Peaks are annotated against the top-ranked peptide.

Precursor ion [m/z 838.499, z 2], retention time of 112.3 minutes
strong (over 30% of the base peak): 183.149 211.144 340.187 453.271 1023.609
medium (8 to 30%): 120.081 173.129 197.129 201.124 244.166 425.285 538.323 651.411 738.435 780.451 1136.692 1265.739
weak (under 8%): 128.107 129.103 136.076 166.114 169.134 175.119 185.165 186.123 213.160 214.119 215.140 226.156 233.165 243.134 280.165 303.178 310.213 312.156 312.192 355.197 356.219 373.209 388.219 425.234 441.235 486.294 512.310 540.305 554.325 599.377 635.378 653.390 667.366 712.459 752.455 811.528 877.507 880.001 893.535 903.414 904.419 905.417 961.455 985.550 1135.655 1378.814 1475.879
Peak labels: y1-H2O (129.103), a2 (173.129), b2 (201.124), y2-H2O (226.156), y2 (244.166), b3-H2O (280.165), internal-PDV (312.156), internal-TPL (312.192), internal-PLE (340.187), y3-H2O (355.197), internal-LEI (356.219), y3 (373.209), internal-TPLE (441.235), internal-PLEI (453.271), y4 (486.294), y9^2+ (512.310), internal-PDVLL (538.323), b5 (540.305), y5 (599.377), b6-H2O (635.378), internal-PDVLLL (651.411), b6 (653.390), y6 (712.459), y13^2+ (738.435), y14-NH3^2+ (780.451), y7 (811.528), y9 (1023.609), y10 (1136.692), y11 (1265.739), y12 (1378.814), y13 (1475.879)
Possible identities:
* VTPLEIPDVLLLEPK (prob. 99%)
Modifications: none
Monoisotopic mass: 1674.9808 Da
Share of listed intensity explained: 64%
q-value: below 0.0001
Protein match: dTDP-4-dehydrorhamnose 3,5-epimerase (rfbC, Q1D3J5)
Protein positions: 3-17
Species: Myxococcus xanthus
Order not shown by the fragments: V1-T2, P7-D8, P14-K15

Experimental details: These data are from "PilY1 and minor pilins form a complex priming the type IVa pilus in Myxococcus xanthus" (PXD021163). The biological material was derived from Myxococcus xanthus DK 1622. The sample: strain: DK1622 derivative. Proteolysis was carried out with trypsin. Acquisition instrument: Q Exactive.